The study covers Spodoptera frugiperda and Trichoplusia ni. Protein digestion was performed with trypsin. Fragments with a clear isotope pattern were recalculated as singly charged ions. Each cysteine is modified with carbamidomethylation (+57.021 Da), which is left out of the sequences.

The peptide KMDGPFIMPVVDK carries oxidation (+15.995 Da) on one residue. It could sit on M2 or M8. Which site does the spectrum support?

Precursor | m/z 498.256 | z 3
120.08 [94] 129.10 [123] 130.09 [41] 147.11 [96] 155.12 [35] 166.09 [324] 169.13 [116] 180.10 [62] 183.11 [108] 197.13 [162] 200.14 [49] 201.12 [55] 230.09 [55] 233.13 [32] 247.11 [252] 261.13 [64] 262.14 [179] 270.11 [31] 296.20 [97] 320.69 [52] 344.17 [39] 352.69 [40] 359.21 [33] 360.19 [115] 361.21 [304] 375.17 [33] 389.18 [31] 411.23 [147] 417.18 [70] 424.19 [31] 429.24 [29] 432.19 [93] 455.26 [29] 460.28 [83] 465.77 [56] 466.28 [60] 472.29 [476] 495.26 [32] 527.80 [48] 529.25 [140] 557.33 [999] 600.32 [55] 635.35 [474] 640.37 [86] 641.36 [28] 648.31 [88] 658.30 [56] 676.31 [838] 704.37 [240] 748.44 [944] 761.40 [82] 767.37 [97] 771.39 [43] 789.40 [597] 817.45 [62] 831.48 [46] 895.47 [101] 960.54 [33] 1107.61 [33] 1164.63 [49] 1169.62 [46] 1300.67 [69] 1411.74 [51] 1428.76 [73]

The modification is assigned to M8: KMDGPFIM(ox)PVVDK. b6 at 676.31, y6 at 704.37 and b7 at 789.40: consistent with M8, not with M2.

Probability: 99%
Annotated peaks: [(120.08, "imm(F)"), (129.10, "y1-H2O"), (130.09, "y1-NH3"), (147.11, "y1"), (169.13, "int(PV-CO)"), (197.13, "int(PV)"), (233.13, "int(IM(ox)-CO)"), (261.13, "int(IM(ox))"), (262.14, "y2"), (270.11, "int(DGP)"), (296.20, "int(PVV)"), (320.69, "y6-CH4SO^2"), (344.17, "int(M(ox)PV)"), (352.69, "y6^2"), (361.21, "y3"), (375.17, "b3"), (411.23, "int(PVVD)"), (417.18, "int(DGPF)"), (432.19, "b4"), (460.28, "y4"), (529.25, "b5"), (557.33, "y5"), (640.37, "y6-CH4SO"), (648.31, "a6"), (658.30, "b6-H2O"), (676.31, "b6"), (704.37, "y6"), (761.40, "a7"), (771.39, "b7-H2O"), (789.40, "b7"), (817.45, "y7"), (1169.62, "y11-CH4SO"), (1300.67, "y12-CH4SO")]